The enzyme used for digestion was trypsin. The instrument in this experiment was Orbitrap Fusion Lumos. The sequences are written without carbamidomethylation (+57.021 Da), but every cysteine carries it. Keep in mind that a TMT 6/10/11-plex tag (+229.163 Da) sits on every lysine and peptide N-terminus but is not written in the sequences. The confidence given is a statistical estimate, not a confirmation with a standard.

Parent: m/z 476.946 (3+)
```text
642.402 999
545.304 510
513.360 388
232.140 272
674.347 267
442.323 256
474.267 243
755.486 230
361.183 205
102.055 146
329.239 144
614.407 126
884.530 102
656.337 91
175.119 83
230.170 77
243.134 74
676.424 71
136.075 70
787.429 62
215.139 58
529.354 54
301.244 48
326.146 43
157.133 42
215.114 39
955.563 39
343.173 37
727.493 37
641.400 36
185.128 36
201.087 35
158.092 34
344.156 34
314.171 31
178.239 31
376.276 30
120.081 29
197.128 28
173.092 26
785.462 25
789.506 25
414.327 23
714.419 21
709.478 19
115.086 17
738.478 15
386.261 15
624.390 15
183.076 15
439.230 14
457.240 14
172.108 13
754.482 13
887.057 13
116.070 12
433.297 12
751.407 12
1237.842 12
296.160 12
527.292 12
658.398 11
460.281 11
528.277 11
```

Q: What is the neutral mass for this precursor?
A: First m/z − 1.00728, then × 3: 1427.816 Da.

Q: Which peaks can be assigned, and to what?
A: 175.119 = y1 | 232.140 = y2 | 361.183 = y3 | 474.267 = y4 | 545.304 = y5 | 674.347 = y6 | 787.429 = y7 | 329.239 = b1 | 442.323 = b2 | 513.360 = b3 | 642.402 = b4 | 755.486 = b5 | 884.530 = b6 | 955.563 = b7 | 158.092 = y1-NH3 | 215.114 = y2-NH3 | 343.173 = y3-H2O | 344.156 = y3-NH3 | 457.240 = y4-NH3 | 527.292 = y5-H2O | 528.277 = y5-NH3 | 656.337 = y6-H2O | 624.390 = b4-H2O | 301.244 = a1 | 414.327 = a2 | 614.407 = a4 | 727.493 = a5 | 157.133 = int. LA-CO | 173.092 = int. AE-CO | 183.076 = int. AE-H2O | 185.128 = int. LA | 201.087 = int. AE | 215.139 = int. EL-CO | 243.134 = int. EL | 296.160 = int. LAE-H2O | 314.171 = int. LAE | 102.055 = imm E | 230.170 = tag ion

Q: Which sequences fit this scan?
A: VLAELEALEGR (99%)